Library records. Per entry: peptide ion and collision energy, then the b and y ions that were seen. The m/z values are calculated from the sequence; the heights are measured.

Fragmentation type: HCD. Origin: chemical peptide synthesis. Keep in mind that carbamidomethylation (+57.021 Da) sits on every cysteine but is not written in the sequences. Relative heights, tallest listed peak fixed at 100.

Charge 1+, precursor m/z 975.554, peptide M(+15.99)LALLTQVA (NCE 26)
261.127:43 b2+ / 317.182:5 y3+ / 332.164:65 b3+ / 418.230:8 y4+ /
445.248:100 b4+ / 531.314:8 y5+ / 558.332:67 b5+ / 644.398:7 y6+ /
659.380:33 b6+ / 715.435:3 y7+ / 787.438:38 b7+ / 886.507:51 b8+

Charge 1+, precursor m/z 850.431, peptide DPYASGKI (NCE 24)
260.197:1 y2+ / 317.218:3 y3+ / 376.150:4 b3+ / 404.250:11 y4+ /
447.187:9 b4+ / 475.287:9 y5+ / 534.219:11 b5+ / 591.241:8 b6+ /
638.351:6 y6+ / 719.336:26 b7+ / 735.404:100 y7+

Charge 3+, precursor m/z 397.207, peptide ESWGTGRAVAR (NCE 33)
175.119:24 y1+ / 246.156:3 y2+ / 315.196:9 y6++ / 345.224:3 y3+ /
365.720:12 y7++ / 394.230:100 y8++ / 416.262:8 y4+ / 487.270:33 y9++ /
530.786:14 y10++

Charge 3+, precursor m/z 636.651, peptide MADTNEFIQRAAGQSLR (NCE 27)
175.119:2 y1+ / 203.085:14 b2+ / 318.112:7 b3+ / 419.159:3 b4+ /
429.749:3 y8++ / 493.778:7 y9++ / 550.320:9 y10++ / 560.315:4 y5+ /
623.854:21 y11++ / 631.352:2 y6+ / 662.245:1 b6+ / 688.376:16 y12++ /
702.389:1 y7+ / 745.397:26 y13++ / 795.921:34 y14++ / 853.434:100 y15++ /
888.953:62 y16++

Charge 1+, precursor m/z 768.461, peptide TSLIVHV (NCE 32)
189.087:4 b2+ / 255.145:100 y2+ / 302.171:36 b3+ / 354.214:29 y3+ /
415.255:31 b4+ / 467.298:4 y4+ / 514.324:9 b5+ / 580.382:2 y5+ /
651.382:16 b6+

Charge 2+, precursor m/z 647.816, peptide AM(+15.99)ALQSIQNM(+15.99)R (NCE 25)
175.119:8 y1+ / 219.080:57 b2+ / 290.117:93 b3+ / 322.154:5 y2+ /
403.201:43 b4+ / 436.197:25 y3+ / 446.719:7 y7++ / 503.261:5 y8++ /
531.260:22 b5+ / 538.779:7 y9++ / 564.256:47 y4+ / 612.297:8 y10++ /
618.292:8 b6+ / 677.340:23 y5+ / 731.376:7 b7+ / 764.372:87 y6+ /
859.434:7 b8+ / 892.431:100 y7+ / 973.477:2 b9+ / 1005.515:33 y8+ /
1076.552:57 y9+ / 1120.513:2 b10+

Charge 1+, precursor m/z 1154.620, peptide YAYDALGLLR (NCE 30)
175.119:24 y1+ / 288.203:3 y2+ / 458.309:4 y4+ / 513.198:7 b4+ /
571.393:4 y5+ / 584.235:6 b5+ / 642.430:100 y6+ / 697.319:5 b6+ /
754.341:7 b7+ / 757.457:4 y7+ / 867.425:9 b8+

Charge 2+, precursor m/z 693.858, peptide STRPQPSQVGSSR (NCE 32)
175.119:20 y1+ / 345.188:80 b3+ / 521.767:40 y10++ / 817.416:60 y8+ /
1042.528:100 y10+